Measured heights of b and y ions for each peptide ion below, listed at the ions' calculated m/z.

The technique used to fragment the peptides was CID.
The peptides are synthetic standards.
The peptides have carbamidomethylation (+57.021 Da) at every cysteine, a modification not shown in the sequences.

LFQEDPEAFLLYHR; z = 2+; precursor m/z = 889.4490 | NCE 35
312.178	4	y2
389.218	6	b3
475.241	15	y3
518.261	4	b4
524.782	1	y8(2+)
573.309	7	y9(2+)
588.325	13	y4
630.822	2	y10(2+)
633.288	20	b5
695.344	1	y11(2+)
701.409	15	y5
730.341	1	b6
759.373	10	y12(2+)
802.393	2	b13(2+)
832.907	9	y13(2+)
848.478	11	y6
859.383	5	b7
919.515	10	y7
930.420	5	b8
1048.557	2	y8
1077.489	7	b9
1145.610	100	y9
1190.573	6	b10
1260.637	18	y10
1303.657	6	b11
1389.680	10	y11
1466.720	3	b12
1517.738	4	y12
1603.779	5	b13

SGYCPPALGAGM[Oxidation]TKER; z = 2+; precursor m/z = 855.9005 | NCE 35
304.162	1	y2
308.124	4	b3
432.257	2	y3
468.155	4	b4
525.274	2	y10(2+)
533.304	3	y4
565.208	2	b5
573.800	9	y11(2+)
622.327	100	y12(2+)
662.260	2	b6
680.340	2	y5
702.342	24	y13(2+)
733.297	6	b7
737.361	7	y6
768.845	2	b15(2+)
783.874	7	y14(2+)
808.398	6	y7
812.385	6	y15(2+)
846.381	41	b8
865.420	20	y8
903.403	2	b9
974.440	3	b10
978.504	14	y9
1031.462	1	b11
1049.541	4	y10
1146.594	19	y11
1243.646	62	y12
1403.677	1	y13
1536.682	2	b15

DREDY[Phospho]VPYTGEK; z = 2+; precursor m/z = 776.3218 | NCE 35
272.135	5	b2
276.155	2	y2
333.177	12	y3
397.208	1	y7(2+)
401.178	7	b3
434.225	25	y4
478.181	1	b7(2+)
516.205	27	b4
576.236	1	y9(2+)
597.288	5	y5
610.237	1	b9(2+)
694.341	100	y6
703.269	3	b11(2+)
718.808	86	y11(2+)
759.234	31	b5
793.409	21	y7
858.303	81	b6
955.356	3	b7
1036.439	24	y8
1118.419	31	b8
1151.466	7	y9
1219.467	4	b9
1276.488	3	b10
1280.508	1	y10
1405.531	18	b11

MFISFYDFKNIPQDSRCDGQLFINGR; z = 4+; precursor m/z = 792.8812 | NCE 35
279.116	5	b2
346.183	2	y3
392.200	3	b3
459.267	9	y4
479.232	1	b4
588.281	39	y15(3+)
590.282	1	y10(2+)
606.336	14	y5
626.301	4	b5
647.302	7	b10(2+)
703.844	4	b11(2+)
706.688	2	y18(3+)
711.849	4	y12(2+)
719.420	6	y6
755.711	6	y19(3+)
769.362	2	y13(2+)
817.368	8	b20(3+)
833.392	4	y14(2+)
848.408	37	y21(3+)
873.913	4	b14(2+)
881.918	85	y15(2+)
897.431	22	y22(3+)
904.500	18	y8
926.442	70	y23(3+)
938.460	2	y16(2+)
941.781	3	b23(3+)
964.136	100	y24(3+)
995.482	4	y17(2+)
998.802	2	b25(3+)
1133.063	2	y19(2+)
1179.557	2	y10
1225.549	11	b20(2+)
1282.091	6	b21(2+)
1293.597	4	b10
1355.625	1	b22(2+)
1406.681	6	b11

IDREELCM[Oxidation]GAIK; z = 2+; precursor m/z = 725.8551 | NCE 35
260.197	18	y2
560.742	9	b9(2+)
596.260	27	b10(2+)
611.800	100	y10(2+)
643.305	36	b5
652.802	18	b11(2+)
669.313	9	y11(2+)
695.321	45	y6
756.389	18	b6
808.406	18	y7
1063.455	9	b8
1191.513	45	b10
1304.597	45	b11

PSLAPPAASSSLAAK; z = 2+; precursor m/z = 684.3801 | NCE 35
298.176	9	b3
369.213	21	b4
451.751	1	y10(2+)
466.266	3	b5
500.277	36	y11(2+)
535.796	1	y12(2+)
592.338	2	y13(2+)
634.356	1	b7
635.854	1	y14(2+)
663.367	2	y7
705.393	1	b8
734.404	2	y8
902.494	7	y10
999.547	100	y11
1070.584	8	y12
1183.668	3	y13

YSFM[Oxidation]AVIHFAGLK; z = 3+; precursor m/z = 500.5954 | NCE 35
251.103	11	b2
336.695	3	y6(2+)
388.255	1	y4
393.237	3	y7(2+)
442.771	3	y8(2+)
478.290	9	y9(2+)
483.231	6	b8(2+)
535.324	5	y5
545.206	3	b4
551.807	14	y10(2+)
556.765	1	b9(2+)
616.244	2	b5
620.795	2	b11(2+)
625.342	100	y11(2+)
668.858	66	y12(2+)
672.383	4	y6
677.337	1	b12(2+)
715.312	3	b6
785.467	4	y7
955.572	2	y9

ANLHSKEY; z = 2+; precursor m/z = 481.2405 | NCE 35
182.081	35	y1
186.087	44	b2
299.171	13	b3
311.124	6	y2
326.182	3	b6(2+)
332.158	13	y5(2+)
388.701	52	y6(2+)
390.704	100	b7(2+)
436.230	42	b4
439.219	16	y3
445.722	35	y7(2+)
523.262	18	b5
526.251	59	y4
651.357	40	b6
663.310	91	y5
776.394	27	y6
780.400	28	b7

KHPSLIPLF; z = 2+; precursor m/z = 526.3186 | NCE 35
166.086	2	y1
266.161	7	b2
279.170	3	y2
363.214	1	b3
376.223	68	y3
387.237	13	b7(2+)
443.779	48	b8(2+)
450.246	1	b4
462.271	1	y8(2+)
489.307	9	y4
563.330	7	b5
676.414	100	b6
773.467	3	b7
786.476	21	y7
886.551	11	b8